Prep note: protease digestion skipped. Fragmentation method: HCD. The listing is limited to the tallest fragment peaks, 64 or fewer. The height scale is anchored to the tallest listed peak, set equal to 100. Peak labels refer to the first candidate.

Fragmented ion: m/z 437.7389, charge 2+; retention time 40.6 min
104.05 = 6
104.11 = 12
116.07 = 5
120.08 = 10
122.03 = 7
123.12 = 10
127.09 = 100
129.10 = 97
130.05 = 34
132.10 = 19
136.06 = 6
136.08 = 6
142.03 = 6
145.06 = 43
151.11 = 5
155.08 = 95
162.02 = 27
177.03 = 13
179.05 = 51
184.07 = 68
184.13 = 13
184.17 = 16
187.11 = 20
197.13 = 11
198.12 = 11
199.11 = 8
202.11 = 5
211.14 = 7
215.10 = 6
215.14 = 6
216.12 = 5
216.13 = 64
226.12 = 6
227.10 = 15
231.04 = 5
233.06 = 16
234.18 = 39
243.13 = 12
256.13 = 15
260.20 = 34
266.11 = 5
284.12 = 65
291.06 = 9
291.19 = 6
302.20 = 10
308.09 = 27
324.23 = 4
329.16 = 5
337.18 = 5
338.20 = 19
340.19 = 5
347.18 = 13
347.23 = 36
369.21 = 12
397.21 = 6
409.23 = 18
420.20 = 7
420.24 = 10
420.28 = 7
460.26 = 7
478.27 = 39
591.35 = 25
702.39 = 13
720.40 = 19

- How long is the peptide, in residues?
  Number of residues: 8.

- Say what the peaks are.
  104.05: immonium M
127.09: a2
132.10: y1
155.08: b2
256.13: a3
260.20: y2
266.11: b3-H2O
284.12: b3
329.16: int. MSK-H2O
340.19: int. PEI
347.18: int. MSK
347.23: y3
369.21: a4
397.21: b4
409.23: y7 2+
460.26: y4-H2O
478.27: y4
591.35: y5
702.39: y6-H2O
720.40: y6

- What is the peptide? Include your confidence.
  GPEIMSKL [confident]

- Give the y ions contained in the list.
  y1, y2, y3, y4, y5, y6 and y7.

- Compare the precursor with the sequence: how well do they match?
  Theory gives m/z 437.7388; the error is then +0.3 ppm.

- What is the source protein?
  Transitional endoplasmic reticulum ATPase (Vcp, Q01853), residues 271 to 278.